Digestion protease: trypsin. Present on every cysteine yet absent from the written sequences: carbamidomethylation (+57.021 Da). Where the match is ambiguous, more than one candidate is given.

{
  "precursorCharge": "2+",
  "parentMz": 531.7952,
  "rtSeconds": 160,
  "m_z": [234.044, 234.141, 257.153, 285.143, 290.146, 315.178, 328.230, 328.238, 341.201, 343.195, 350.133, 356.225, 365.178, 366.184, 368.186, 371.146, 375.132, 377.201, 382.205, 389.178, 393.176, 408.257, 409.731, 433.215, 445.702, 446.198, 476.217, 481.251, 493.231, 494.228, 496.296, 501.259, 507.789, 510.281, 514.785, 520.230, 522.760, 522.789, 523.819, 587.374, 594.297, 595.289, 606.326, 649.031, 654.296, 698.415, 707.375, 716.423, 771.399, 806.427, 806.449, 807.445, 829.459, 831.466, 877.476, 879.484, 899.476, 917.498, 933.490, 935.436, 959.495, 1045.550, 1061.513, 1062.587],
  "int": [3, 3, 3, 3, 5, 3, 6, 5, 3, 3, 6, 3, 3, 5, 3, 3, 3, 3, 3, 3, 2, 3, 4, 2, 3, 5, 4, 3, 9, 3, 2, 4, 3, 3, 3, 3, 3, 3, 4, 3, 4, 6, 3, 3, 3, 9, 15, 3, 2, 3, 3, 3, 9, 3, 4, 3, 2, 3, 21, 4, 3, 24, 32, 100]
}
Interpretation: KGAVLTQMSK
Confidence: 0.99
Modifications: none | Calculated monoisotopic mass: 1061.5903 Da | Backbone bonds with an ion: 6 of 9 | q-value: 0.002 | Residues whose order the peaks leave open: K1-G2, T6-Q7, S9-K10
Fragment assignments: 234.141 y2 | 365.178 y3 | 594.297 y5 | 707.375 y6 | 806.449 y7 | 877.476 y8 | 356.225 b4 | 698.415 b7 | 829.459 b8 | 476.217 y4-NH3 | 341.201 b7-NH3++ | 899.476 b9-NH3 | 328.230 a4 | 522.789 precursor-H2O++ | 1062.587 precursor